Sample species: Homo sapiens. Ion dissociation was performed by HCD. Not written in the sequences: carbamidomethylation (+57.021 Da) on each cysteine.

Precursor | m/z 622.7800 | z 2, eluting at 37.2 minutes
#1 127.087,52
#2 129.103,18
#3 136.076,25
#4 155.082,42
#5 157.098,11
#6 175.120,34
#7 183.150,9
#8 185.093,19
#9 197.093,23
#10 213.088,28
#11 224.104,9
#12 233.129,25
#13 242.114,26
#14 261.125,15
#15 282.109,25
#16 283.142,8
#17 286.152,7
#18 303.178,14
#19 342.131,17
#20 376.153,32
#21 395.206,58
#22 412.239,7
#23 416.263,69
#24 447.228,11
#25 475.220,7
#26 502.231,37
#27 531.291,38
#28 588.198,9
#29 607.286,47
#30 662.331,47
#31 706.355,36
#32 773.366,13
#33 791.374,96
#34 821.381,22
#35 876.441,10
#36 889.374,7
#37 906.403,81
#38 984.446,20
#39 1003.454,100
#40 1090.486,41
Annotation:
mz,ion
127.087,a2
155.082,b2
157.098,internal PS-CO
175.120,y1
185.093,internal PS
213.088,internal PD
224.104,b3-H2O
242.114,b3
286.152,y2-NH3
303.178,y2
342.131,internal PDE
416.263,y3
502.231,y8++
531.291,y4
588.198,internal PDEMD
662.331,y5
773.366,y6-H2O
791.374,y6
889.374,y7-NH3
906.403,y7
1003.454,y8
1090.486,y9
Plausible peptides: {"GPSPDEMDIQR": "high, 90%"}
Modified residues: none
Precursor mass error: -3.9 ppm
Matched intensity: 67%
Bonds covered: 9 of 10
Source protein: Ena/VASP-like protein (EVL, Q9UI08)
Residues: 128-138